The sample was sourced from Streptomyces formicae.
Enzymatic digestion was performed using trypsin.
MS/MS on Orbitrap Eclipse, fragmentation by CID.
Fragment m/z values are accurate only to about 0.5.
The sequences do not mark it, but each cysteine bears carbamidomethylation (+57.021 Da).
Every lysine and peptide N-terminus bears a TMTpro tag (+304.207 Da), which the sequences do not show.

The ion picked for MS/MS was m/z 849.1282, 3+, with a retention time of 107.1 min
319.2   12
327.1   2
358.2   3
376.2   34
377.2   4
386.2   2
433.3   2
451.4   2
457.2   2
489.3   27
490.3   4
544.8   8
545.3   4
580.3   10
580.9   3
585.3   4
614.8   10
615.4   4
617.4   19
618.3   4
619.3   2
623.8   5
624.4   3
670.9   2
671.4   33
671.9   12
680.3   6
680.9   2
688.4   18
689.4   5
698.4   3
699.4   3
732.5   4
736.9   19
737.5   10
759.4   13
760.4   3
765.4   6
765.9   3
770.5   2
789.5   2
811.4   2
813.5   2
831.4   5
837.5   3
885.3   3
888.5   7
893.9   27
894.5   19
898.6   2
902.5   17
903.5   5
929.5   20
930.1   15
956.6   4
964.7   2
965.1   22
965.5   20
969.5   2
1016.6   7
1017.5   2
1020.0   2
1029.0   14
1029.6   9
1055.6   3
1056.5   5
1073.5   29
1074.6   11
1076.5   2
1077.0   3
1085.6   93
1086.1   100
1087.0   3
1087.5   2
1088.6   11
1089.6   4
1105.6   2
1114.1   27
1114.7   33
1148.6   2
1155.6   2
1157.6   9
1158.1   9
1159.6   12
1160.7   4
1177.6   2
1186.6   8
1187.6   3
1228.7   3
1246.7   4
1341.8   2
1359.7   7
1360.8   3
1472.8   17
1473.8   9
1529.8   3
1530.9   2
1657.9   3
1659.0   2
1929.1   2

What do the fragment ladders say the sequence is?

The precursor is at m/z 849.1282, its charge is 3+, and its neutral mass is 2544.363 Da.

Reading the y ions from the C-terminus, with water plus a proton (19.018) as the start:
y(n) 319.2: +300.2 = a gap (could be H + Y, or N + W, in either order)
y(n) 376.2: +57.0 = G
y(n) 489.3: +113.1 = L/I
y(n) 617.4: +128.1 = Q
y(n) 688.4: +71.0 = A
y(n) 759.4: +71.0 = A
y(n) 888.5: +129.1 = E
y(n) 1016.6: +128.1 = Q
y(n) 1073.5: +56.9 = G
y(n) 1186.6: +113.1 = L/I
What is left from the last y ion to MH+: 1358.8 = a gap of unknown composition

b ions: N-terminus first, starting mass one proton (1.007):
b1 433.3: +432.3 = Q with the terminal +304.21
b(n) 732.5: +299.2 = a gap (could be L/I + W, in either order)
b(n) 789.5: +57.0 = G
b(n) 902.5: +113.0 = L/I
b(n) 1088.6: +186.1 = W
b(n) 1159.6: +71.0 = A
b(n) 1246.7: +87.1 = S
b(n) 1359.7: +113.0 = L/I
b(n) 1472.8: +113.1 = L/I
b(n) 1529.8: +57.0 = G
b(n) 1657.9: +128.1 = Q
b(n) 1929.1: +271.2 = a gap (could be D + R, in either order)

Partial sequence: Q(299.2 Da)GLWASLLGQEAAQLG(300.2 Da). Mass does not tell L from I, so L stands for either.

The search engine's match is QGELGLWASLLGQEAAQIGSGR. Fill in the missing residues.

Gap 299.2 -> GEL (299.148)
Gap 300.2 -> SGR (300.155)
Whole peptide: calculated 2544.362 Da, measured 2544.363.

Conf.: 99%
Peaks accounted for: 319.2: y3; 358.2: y4-H2O; 376.2: y4; 377.2: y4 isotope; 433.3: b1; 489.3: y5; 580.3: b8²⁺; 617.4: y6; 618.3: y6 isotope; 671.4: y7-NH3; 688.4: y7; 689.4: y7 isotope; 732.5: b4; 736.9: b11²⁺; 759.4: y8; 760.4: y8 isotope; 765.4: b12²⁺; 789.5: b5; 813.5: y16-H2O²⁺; 888.5: y9; 893.9: b14²⁺; 898.6: y18-H2O²⁺; 902.5: b6; 903.5: b6 isotope; 929.5: b15²⁺; 965.1: b16²⁺; 1016.6: y10; 1017.5: y10 isotope; 1029.0: b17²⁺ or y20²⁺; 1056.5: y11-NH3; 1073.5: y11; 1074.6: y11 isotope; 1085.6: b18²⁺; 1088.6: b7; 1089.6: b7 isotope; 1114.1: b19²⁺; 1157.6: b20²⁺; 1159.6: b8; 1160.7: b8 isotope; 1186.6: y12; 1187.6: y12 isotope; 1228.7: b9-H2O; 1246.7: b9; 1359.7: b10; 1360.8: b10 isotope; 1472.8: b11; 1473.8: b11 isotope; 1529.8: b12; 1530.9: b12 isotope; 1657.9: b13; 1659.0: b13 isotope; 1929.1: b16